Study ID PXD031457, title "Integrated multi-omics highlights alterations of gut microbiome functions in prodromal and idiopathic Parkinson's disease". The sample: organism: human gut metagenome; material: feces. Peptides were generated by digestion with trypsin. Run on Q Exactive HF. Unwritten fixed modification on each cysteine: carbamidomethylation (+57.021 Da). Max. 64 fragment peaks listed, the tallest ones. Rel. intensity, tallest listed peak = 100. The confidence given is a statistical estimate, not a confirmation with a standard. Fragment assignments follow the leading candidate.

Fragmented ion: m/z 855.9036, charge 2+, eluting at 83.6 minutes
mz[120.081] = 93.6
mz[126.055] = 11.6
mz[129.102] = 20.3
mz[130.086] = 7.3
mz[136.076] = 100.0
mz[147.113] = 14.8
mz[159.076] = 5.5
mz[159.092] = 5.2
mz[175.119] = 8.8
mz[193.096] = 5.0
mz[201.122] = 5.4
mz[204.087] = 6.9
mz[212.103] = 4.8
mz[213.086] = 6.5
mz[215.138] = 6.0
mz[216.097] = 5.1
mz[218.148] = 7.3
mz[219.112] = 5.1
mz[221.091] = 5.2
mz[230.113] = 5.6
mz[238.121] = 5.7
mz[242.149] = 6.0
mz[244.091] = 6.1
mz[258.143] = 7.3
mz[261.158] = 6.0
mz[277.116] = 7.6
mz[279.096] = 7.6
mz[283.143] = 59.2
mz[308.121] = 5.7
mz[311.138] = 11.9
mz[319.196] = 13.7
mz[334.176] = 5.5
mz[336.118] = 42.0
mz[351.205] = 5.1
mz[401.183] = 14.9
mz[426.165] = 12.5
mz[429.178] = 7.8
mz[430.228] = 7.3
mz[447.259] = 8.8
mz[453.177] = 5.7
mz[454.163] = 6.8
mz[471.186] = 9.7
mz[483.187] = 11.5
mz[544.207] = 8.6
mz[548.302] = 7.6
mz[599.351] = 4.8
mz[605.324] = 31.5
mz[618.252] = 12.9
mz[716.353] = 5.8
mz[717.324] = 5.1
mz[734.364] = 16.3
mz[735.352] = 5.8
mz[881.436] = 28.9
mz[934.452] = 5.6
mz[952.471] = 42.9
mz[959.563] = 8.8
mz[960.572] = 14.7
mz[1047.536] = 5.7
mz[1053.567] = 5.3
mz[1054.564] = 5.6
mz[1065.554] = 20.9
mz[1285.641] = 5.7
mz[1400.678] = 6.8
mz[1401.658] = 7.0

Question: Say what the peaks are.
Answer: 147.11 (y1); 218.15 (y2); 319.20 (y3); 447.26 (y4); 548.30 (y5); 605.32 (y6); 734.36 (y7); 881.44 (y8); 952.47 (y9); 1065.55 (y10); 1285.64 (y12); 1400.68 (y13); 311.14 (b2); 426.17 (b3); 483.19 (b4); 129.10 (y1-H2O); 130.09 (y1-NH3); 201.12 (y2-NH3); 430.23 (y4-NH3); 716.35 (y7-H2O); 1047.54 (y10-H2O); 283.14 (a2); 159.08 (int(GT)); 193.10 (int(GY-CO)); 212.10 (int(TQ-H2O)); 219.11 (int(AF)); 221.09 (int(GY)); 230.11 (int(TQ)); 277.12 (int(FE)); 279.10 (int(YD)); 334.18 (int(GYI)); 336.12 (int(YDG)); 120.08 (immonium F); 136.08 (immonium Y)

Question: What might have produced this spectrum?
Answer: FYDGYIAFEGTQTAK
Probability correct: 99%

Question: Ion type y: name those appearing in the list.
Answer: y1, y2, y3, y4, y5, y6, y7, y8, y9, y10, y12 and y13.